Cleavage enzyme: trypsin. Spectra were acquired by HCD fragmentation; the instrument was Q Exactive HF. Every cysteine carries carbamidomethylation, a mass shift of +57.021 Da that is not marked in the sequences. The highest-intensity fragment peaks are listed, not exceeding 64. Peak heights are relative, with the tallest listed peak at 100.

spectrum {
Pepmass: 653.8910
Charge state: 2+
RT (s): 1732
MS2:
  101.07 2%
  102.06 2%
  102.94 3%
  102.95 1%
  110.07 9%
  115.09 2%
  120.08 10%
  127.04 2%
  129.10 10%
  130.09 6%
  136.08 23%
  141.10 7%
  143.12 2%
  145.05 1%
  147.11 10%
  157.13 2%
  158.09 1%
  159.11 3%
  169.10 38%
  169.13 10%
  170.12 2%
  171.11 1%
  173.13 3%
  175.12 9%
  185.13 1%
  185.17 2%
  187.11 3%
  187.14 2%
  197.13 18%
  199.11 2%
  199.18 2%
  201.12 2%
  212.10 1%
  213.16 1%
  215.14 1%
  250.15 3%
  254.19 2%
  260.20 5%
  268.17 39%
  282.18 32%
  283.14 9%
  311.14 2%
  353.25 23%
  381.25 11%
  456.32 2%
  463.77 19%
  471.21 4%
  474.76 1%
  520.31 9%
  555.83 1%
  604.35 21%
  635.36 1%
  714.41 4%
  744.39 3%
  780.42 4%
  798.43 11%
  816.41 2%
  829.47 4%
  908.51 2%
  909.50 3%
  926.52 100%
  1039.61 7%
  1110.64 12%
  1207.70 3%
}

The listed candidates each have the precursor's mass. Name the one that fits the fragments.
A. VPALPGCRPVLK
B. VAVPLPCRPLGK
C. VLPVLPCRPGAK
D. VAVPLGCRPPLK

A, which is VPALPGCRPVLK. Matched b and y ions by option: 16 for A, 4 for B, 4 for C and 5 for D.

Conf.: 0.99
Labelled peaks: 129.10 y1-H2O, 130.09 y1-NH3, 141.10 int PA-CO, 147.11 y1, 157.13 int AL-CO, 169.10 int PA, 169.13 a2, 185.13 int AL, 185.17 int VL-CO, 197.13 b2, 213.16 int VL, 250.15 b3-H2O, 260.20 y2, 268.17 b3, 282.18 int PAL, 353.25 a4, 381.25 b4, 456.32 y4, 463.77 y8++, 471.21 int PGCR, 474.76 b9++, 520.31 y9++, 555.83 y10++, 604.35 y11++, 829.47 y7, 909.50 y8-NH3, 926.52 y8, 1039.61 y9, 1110.64 y10, 1207.70 y11